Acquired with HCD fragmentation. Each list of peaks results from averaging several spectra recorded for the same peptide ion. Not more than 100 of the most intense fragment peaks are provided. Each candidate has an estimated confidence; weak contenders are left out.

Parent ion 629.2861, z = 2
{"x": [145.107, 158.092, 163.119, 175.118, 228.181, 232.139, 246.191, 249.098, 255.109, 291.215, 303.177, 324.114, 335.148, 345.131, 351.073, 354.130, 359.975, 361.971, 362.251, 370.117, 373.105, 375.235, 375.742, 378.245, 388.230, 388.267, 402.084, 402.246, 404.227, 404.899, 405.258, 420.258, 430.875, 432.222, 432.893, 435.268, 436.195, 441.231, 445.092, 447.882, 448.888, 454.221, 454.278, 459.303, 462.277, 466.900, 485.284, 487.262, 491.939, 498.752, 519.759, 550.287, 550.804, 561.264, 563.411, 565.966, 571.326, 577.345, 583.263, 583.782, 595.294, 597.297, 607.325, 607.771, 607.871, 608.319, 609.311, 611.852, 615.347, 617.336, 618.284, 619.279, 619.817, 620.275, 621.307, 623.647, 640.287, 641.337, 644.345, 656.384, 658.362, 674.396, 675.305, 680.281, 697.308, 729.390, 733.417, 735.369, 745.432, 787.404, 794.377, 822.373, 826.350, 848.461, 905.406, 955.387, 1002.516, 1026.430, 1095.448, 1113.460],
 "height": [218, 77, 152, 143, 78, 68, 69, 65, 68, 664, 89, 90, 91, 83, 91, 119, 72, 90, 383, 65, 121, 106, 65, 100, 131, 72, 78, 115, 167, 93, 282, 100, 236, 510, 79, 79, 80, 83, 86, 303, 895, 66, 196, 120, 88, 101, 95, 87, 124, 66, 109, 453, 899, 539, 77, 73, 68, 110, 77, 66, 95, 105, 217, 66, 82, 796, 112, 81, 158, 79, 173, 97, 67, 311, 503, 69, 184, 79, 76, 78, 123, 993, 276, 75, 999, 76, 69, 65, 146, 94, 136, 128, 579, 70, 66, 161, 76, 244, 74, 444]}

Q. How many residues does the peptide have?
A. It has 10 residues.

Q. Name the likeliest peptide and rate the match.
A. [iTRAQ4plex]-SAEEGGFTC[Carbamidomethyl]R (prob. 99%)

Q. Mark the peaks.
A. cleaved tag (145.107), y1-NH3 (158.092), y1 (175.118), b1 (232.139), b2 (303.177), y2 (335.148), a3 (404.227), b3 (432.222), y3 (436.195), b4 (561.264), y4 (583.263), b5 (618.284), b5 M+1 (619.279), p-H2O 2+ (620.275), y5 (640.287), b6 (675.305), y6-NH3 (680.281), y6 (697.308), a7 (794.377), b7 (822.373), y7 (826.350), b8-H2O (905.406), y8 (955.387), y9 (1026.430)

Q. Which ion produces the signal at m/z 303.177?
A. The m/z 303.177 peak is b2, meaning the first 2 residues (SA), charge 1+.

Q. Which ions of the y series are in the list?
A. y1, y2, y3, y4, y5, y6, y7, y8 and y9.

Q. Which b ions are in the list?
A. b1, b2, b3, b4, b5, b6 and b7.